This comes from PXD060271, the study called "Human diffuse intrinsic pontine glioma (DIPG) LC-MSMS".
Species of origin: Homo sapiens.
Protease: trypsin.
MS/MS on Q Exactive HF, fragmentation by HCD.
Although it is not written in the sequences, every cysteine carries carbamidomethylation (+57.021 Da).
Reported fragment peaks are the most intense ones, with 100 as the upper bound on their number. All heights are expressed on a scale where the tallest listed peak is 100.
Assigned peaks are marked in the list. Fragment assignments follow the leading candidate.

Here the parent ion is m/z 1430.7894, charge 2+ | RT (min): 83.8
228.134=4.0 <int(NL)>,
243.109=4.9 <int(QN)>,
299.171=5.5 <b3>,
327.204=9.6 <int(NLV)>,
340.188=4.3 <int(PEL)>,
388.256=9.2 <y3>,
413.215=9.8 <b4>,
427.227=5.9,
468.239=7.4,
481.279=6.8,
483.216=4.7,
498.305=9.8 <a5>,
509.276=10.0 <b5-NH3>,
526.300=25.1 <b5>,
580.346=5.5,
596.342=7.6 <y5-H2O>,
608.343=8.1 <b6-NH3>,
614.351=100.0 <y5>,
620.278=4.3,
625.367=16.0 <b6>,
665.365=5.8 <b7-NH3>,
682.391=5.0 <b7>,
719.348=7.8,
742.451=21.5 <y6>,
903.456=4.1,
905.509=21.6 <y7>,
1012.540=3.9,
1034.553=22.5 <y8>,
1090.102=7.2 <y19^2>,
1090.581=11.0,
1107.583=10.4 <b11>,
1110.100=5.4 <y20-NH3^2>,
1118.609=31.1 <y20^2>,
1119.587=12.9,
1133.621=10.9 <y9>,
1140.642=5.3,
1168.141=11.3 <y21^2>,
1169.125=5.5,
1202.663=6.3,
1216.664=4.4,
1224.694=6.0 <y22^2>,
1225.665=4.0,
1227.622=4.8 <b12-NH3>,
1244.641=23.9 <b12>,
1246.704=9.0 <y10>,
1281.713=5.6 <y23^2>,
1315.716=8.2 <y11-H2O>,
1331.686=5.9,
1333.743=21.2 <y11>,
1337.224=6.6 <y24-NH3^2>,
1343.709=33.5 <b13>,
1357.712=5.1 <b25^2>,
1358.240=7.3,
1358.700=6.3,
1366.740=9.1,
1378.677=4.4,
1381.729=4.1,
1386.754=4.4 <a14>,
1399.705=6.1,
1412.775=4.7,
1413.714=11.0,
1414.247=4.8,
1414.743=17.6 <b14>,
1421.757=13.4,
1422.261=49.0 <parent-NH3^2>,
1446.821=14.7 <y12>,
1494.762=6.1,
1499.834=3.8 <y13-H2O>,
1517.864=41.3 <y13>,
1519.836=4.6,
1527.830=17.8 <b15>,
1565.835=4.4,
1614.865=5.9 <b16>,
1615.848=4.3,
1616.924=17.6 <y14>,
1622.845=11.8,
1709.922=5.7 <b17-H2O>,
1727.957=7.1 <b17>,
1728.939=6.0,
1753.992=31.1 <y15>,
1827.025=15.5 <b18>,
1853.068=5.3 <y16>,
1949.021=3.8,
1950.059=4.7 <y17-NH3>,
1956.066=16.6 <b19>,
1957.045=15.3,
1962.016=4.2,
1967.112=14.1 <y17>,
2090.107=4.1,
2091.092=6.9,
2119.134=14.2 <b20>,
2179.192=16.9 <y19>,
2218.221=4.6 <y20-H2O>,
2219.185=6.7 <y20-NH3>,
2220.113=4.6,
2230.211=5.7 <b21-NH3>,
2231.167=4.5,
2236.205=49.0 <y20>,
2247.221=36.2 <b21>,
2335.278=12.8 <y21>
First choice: VAQNLVGPDNVHVALSLVEYKPELQK
Confidence in the match: confident, 99%
Mods: none; Monoisotopic mass: 2859.5494 Da; Error: +5.2 ppm; Matched intensity: 78%; Protein: Structural maintenance of chromosomes protein 2 (SMC2, O95347); Measured neutral mass: 2859.564 Da